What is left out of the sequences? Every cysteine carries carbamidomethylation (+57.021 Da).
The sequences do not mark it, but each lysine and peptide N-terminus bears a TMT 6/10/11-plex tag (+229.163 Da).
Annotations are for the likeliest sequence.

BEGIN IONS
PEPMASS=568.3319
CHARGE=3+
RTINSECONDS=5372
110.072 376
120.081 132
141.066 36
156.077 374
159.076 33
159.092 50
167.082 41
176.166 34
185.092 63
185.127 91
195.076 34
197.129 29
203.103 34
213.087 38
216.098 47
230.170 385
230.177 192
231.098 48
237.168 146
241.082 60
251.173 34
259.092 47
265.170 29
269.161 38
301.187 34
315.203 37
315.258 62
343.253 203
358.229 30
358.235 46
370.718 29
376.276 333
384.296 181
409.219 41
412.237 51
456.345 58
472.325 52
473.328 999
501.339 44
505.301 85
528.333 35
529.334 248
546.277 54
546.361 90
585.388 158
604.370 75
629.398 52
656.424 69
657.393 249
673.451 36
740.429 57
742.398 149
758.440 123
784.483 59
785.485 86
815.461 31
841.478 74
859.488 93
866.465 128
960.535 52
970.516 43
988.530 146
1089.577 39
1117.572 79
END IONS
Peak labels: 376.276 -> y1 +K, 473.328 -> y2 +P, 237.168 -> y2 2+, 358.229 -> y4 2+ +EI, 343.253 -> b1 +L, 529.334 -> b2 +W, 657.393 -> b3 +Q, 758.440 -> b4 +T, 859.488 -> b5 +T, 988.530 -> b6 +E, 1117.572 -> b7 +E, 740.429 -> b4-H2O, 841.478 -> b5-H2O, 970.516 -> b6-H2O, 315.258 -> a1, 501.339 -> a2, 629.398 -> a3, 960.535 -> a6, 1089.577 -> a7, 185.092 -> internal TT-H2O, 203.103 -> internal TT, 213.087 -> internal TE-H2O, 231.098 -> internal TE, 241.082 -> internal EE-H2O, 259.092 -> internal EE, 159.092 -> Imm-W, 230.170 -> intact tag
Suggested sequence: LWQTTEEIPK
Estimated confidence: 99%
Modifications: only the fixed ones
Calculated monoisotopic mass: 1701.9707 Da
Protein match: Large ribosomal subunit protein mL37 (MRPL37, Q9BZE1)
Location: 163-172
Organism: Homo sapiens
Order not shown by the fragments: none

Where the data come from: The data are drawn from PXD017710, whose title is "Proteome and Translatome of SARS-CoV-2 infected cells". Sample species: Homo sapiens. Experimental condition: run type: fraction series; material: cells; fraction: 5. Peptides were generated by digestion with trypsin. Instrument used: Q Exactive HF. Fragmentation used: HCD.